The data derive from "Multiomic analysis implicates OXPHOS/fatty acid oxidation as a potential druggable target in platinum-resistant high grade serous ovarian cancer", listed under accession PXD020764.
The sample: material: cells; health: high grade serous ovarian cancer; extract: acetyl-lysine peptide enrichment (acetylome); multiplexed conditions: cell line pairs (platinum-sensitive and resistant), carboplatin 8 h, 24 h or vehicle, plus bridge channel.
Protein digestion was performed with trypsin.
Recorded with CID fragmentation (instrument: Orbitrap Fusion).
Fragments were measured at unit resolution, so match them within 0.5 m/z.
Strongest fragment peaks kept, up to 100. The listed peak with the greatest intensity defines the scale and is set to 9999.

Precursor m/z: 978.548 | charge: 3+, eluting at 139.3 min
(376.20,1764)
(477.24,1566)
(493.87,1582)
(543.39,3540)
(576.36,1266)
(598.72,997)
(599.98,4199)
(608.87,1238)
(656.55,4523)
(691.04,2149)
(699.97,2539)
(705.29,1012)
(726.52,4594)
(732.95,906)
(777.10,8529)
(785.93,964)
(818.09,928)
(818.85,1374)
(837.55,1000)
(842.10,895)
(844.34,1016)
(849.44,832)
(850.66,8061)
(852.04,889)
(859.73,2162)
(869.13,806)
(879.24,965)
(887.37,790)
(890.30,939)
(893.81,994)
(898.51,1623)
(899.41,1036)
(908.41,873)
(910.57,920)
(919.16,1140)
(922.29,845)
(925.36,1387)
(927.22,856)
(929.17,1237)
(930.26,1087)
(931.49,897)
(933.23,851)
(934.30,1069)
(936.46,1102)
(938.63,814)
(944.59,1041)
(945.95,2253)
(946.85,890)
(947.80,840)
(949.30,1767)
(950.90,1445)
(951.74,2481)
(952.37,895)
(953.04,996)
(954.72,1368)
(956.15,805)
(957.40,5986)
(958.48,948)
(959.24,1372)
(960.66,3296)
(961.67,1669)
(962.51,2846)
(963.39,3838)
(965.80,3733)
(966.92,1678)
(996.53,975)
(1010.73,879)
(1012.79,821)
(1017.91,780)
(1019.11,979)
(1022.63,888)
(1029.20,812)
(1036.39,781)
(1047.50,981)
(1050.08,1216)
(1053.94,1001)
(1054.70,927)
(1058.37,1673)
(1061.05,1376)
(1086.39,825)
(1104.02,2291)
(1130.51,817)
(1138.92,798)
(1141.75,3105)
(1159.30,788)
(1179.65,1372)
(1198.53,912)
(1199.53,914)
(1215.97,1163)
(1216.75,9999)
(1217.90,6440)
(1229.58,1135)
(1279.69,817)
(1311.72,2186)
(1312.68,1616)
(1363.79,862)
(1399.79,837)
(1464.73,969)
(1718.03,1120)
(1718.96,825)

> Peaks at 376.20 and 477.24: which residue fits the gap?
Observed difference: 101.04. Matching residue: threonine (T). Residue mass: 101.05.

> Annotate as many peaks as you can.
376.20 y1, 477.24 y2, 576.36 y3, 705.29 y4, 1216.75 y9, 608.87 y9 2+, 1363.79 y10, 1464.73 y11, 732.95 y11 2+, 925.36 y15 2+, 1138.92 y19 2+, 887.37 b6, 543.39 b8 2+, 599.98 b9 2+, 1311.72 b10, 656.55 b10 2+, 699.97 b11 2+, 785.93 b13 2+, 1718.03 b14, 951.74 b16 2+, 1179.65 b20 2+, 1279.69 b22 2+, 691.04 b11-H2O 2+, 726.52 b12-H2O 2+, 777.10 b13-H2O 2+, 850.66 b14-H2O 2+, 1198.53 b9 or y9-H2O, 1217.90 y9 iso1, 1312.68 b10 iso1, 1718.96 b14 iso1

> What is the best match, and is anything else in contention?
(+229.16)-LNSNTQVVLLSATM(+15.99)PSDVLEVTK(+229.16)
Certainty: 99%

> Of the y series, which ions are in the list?
y1, y2, y3, y4, y9, y10, y11, y15 and y19.

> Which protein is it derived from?
Eukaryotic initiation factor 4A-I (EIF4A1, P60842), residues 203 to 225.

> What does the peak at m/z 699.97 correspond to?
m/z 699.97: b11 2+, the first 11 residues (LNSNTQVVLLS), charge 2+.